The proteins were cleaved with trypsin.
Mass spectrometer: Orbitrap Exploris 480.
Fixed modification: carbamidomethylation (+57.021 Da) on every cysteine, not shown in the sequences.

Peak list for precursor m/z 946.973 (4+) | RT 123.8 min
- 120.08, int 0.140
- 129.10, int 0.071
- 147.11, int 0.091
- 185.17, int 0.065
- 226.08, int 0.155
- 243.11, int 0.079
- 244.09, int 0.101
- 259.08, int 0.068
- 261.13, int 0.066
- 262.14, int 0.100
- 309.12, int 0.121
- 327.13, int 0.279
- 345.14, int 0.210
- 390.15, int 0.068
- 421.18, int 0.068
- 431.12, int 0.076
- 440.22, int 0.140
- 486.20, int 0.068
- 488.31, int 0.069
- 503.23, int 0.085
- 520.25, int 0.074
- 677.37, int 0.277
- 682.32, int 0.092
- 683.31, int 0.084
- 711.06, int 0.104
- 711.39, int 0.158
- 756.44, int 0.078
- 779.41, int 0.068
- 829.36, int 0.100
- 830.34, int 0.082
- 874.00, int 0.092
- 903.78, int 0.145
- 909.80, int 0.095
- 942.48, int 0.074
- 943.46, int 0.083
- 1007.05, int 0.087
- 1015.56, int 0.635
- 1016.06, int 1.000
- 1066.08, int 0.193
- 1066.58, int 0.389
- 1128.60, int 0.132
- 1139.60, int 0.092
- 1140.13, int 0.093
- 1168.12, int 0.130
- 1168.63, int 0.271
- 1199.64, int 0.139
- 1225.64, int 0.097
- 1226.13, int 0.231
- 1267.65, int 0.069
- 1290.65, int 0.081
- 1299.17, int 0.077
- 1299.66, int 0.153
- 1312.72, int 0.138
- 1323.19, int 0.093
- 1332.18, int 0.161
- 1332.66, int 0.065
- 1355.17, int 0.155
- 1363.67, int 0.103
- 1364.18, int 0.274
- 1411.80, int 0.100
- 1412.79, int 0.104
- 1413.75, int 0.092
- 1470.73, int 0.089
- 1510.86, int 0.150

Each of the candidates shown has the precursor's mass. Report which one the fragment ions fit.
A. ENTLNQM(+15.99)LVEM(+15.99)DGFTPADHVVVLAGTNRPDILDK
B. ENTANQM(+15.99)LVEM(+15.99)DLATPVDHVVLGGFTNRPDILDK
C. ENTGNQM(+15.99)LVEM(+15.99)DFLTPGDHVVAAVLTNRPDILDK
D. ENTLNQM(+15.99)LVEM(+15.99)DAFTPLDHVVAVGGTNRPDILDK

Candidate A: ENTLNQM(+15.99)LVEM(+15.99)DGFTPADHVVVLAGTNRPDILDK.

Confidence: 90%
Fragment assignments:
mz,ion
120.08,immonium F
129.10,y1-H2O
147.11,y1
226.08,b2-H2O
243.11,NQ internal
244.09,b2
261.13,M(+15.99)L internal
262.14,y2
327.13,b3-H2O
345.14,b3
390.15,NQM(+15.99) internal
421.18,PADH internal
440.22,b4-H2O
488.31,y4
503.23,LNQM(+15.99) internal
520.25,PADHV internal
677.37,y19+++
682.32,b6-H2O
683.31,b6-NH3
711.06,y20+++
711.39,y20+++ isotope
829.36,b7-H2O
830.34,b7-NH3
874.00,y16++
942.48,y26+++
1007.05,y19-NH3++
1015.56,y19++
1016.06,y19++ isotope
1066.08,y20++
1066.58,y20++ isotope
1128.60,y10
1139.60,y21++
1168.12,y22++
1168.63,y22++ isotope
1199.64,y11
1225.64,y23++
1226.13,y23++ isotope
1290.65,y24-NH3++
1299.17,y24++
1312.72,y12
1355.17,y25-NH3++
1363.67,y25++
1364.18,y25++ isotope
1411.80,y13
1510.86,y14